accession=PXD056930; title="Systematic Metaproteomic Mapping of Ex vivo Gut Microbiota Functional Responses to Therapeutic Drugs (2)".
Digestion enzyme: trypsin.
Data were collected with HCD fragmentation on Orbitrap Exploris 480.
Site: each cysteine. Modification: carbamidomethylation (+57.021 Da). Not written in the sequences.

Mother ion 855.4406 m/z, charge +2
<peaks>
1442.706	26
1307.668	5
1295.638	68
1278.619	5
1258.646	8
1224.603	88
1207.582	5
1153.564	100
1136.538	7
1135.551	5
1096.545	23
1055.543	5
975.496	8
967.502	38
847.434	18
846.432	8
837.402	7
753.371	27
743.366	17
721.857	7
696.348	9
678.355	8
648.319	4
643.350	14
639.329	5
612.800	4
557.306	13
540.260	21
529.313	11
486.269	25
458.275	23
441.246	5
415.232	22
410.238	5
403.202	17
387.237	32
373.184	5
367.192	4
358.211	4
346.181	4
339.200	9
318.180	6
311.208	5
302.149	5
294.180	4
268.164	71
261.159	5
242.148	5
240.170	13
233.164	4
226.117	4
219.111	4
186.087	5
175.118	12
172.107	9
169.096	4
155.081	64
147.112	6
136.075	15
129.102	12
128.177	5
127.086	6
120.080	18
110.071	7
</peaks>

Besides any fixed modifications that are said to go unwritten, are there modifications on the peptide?
None to report.

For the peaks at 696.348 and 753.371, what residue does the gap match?
The spacing comes out at 57.023. That corresponds to glycine (G), residue mass 57.021.

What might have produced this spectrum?
PGLFAAGEITGGVHGGNR (secure, 99%)

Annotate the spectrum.
  175.12 y1
  346.18 y3
  403.20 y4
  540.26 y5
  639.33 y6
  696.35 y7
  753.37 y8
  967.50 y10
  1096.55 y11
  1153.56 y12
  1224.60 y13
  612.80 y13++
  1295.64 y14
  648.32 y14++
  1442.71 y15
  721.86 y15++
  155.08 b2
  268.16 b3
  415.23 b4
  486.27 b5
  557.31 b6
  743.37 b8
  1307.67 b14
  1135.55 y12-H2O
  1136.54 y12-NH3
  1207.58 y13-NH3
  1278.62 y14-NH3
  127.09 a2
  240.17 a3
  387.24 a4
  458.28 a5
  529.31 a6
  846.43 p-H2O++
  219.11 internal FA
  233.16 internal LF-CO
  261.16 internal LF
  318.18 internal GLF
  110.07 imm. H
  120.08 imm. F

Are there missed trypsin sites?
None were missed.

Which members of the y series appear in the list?
y1, y3, y4, y5, y6, y7, y8, y10, y11, y12, y13, y14 and y15.